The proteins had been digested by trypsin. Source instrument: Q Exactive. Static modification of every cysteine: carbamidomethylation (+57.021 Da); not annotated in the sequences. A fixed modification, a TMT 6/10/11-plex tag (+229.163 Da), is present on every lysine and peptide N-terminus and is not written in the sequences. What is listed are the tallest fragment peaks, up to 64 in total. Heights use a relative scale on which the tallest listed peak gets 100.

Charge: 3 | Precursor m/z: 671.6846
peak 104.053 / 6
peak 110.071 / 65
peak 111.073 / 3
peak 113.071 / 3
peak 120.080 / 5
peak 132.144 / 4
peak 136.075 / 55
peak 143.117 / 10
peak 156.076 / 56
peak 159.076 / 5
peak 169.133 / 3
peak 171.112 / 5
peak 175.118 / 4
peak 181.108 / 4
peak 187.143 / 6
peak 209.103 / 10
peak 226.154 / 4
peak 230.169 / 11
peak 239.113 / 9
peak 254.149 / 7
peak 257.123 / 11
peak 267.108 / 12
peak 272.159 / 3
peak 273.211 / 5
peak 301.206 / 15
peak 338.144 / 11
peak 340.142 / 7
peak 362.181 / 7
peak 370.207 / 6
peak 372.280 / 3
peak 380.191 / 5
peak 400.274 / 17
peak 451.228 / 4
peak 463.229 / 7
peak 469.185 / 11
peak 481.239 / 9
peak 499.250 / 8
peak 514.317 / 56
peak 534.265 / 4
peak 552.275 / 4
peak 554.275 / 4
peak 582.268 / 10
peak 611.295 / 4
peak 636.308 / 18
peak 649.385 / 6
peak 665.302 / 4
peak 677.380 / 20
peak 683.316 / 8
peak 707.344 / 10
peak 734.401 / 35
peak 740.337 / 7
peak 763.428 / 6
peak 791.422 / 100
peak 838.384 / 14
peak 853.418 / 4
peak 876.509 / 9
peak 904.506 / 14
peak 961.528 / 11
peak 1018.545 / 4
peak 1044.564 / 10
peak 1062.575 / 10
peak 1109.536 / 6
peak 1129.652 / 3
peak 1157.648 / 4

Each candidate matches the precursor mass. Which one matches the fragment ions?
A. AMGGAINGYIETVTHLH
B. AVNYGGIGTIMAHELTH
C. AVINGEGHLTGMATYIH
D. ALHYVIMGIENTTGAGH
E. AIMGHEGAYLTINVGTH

Option B, AVNYGGIGTIMAHELTH.

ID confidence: confident, 99%
Matched peaks:
156.076 → y(1)+
257.123 → y(2)+
370.207 → y(3)+
499.250 → y(4)+
636.308 → y(5)+
707.344 → y(6)+
838.384 → y(7)+
1109.536 → y(10)+
301.206 → b(1)+
400.274 → b(2)+
514.317 → b(3)+
677.380 → b(4)+
734.401 → b(5)+
791.422 → b(6)+
904.506 → b(7)+
961.528 → b(8)+
1062.575 → b(9)+
239.113 → y(2)-H2O+
481.239 → y(4)-H2O+
1044.564 → b(9)-H2O+
1157.648 → b(10)-H2O+
273.211 → a(1)+
372.280 → a(2)+
649.385 → a(4)+
763.428 → a(6)+
876.509 → a(7)+
143.117 → int GI-CO
159.076 → int GT
171.112 → int GI
181.108 → int AH-CO
209.103 → int AH
254.149 → int IGT-H2O
267.108 → int HE
272.159 → int IGT
338.144 → int AHE
340.142 → int MAH
362.181 → int HEL-H2O
380.191 → int HEL
451.228 → int AHEL
469.185 → int MAHE
104.053 → Imm-M
110.071 → Imm-H
136.075 → Imm-Y
230.169 → whole tag
111.073 → Imm-H 13C